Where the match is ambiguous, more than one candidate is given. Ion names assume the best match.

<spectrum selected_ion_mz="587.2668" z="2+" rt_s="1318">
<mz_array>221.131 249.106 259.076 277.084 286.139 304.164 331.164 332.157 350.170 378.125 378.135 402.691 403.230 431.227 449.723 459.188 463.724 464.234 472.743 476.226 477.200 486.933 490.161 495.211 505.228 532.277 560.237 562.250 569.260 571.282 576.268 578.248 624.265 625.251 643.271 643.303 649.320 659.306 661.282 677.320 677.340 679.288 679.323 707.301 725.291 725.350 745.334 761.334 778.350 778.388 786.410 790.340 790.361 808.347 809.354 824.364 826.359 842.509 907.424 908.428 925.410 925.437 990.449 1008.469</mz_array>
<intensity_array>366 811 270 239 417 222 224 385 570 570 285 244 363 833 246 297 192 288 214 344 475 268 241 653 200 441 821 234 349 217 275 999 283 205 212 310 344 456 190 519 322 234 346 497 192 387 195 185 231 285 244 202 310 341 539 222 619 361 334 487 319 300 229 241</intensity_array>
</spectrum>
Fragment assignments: a2 = 221.131 | y2 = 249.106 | b3-H2O = 332.157 | b3 = 350.170 | b4-H2O = 431.227 | y4-H2O = 477.200 | y4 = 495.211 | b5-H2O = 532.277 | y5 = 624.265 | b6 = 679.323 | y6-H2O = 707.301 | y6 = 725.291 | b7-H2O = 808.347 | y7 = 824.364 | b7 = 826.359 | b8-H2O = 907.424 | y8 = 925.410 | b8 = 925.437 | b9-H2O = 1008.469
First choice: TFTVTEM(ox)VTE, probability 99%
Modifications: oxidation on M7
Chemical formula: C50H80N10O20S
Calculated mass: 1172.5271 Da
Precursor mass error: -6.9 ppm
Matched intensity: 36%
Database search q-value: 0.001
Source protein: Immunoglobulin G-binding protein G (spg, P06654)
Location: 347-356
Taxon: Streptococcus sp.
Precursor neutral mass: 1172.519 Da
Specificity: one end was not made by the enzyme
Order not fixed by the main ion series: T1-F2, T9-E10

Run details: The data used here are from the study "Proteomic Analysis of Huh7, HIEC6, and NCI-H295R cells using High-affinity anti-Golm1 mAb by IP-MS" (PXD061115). Species sampled: Homo sapiens. The sample: strain: NCI-H295R; treatment: anti-Golm1 (GP73) antibody pull-down; extract: immunoprecipitation. Cleavage enzyme: trypsin. Measured on Bruker Daltonics timsTOF series.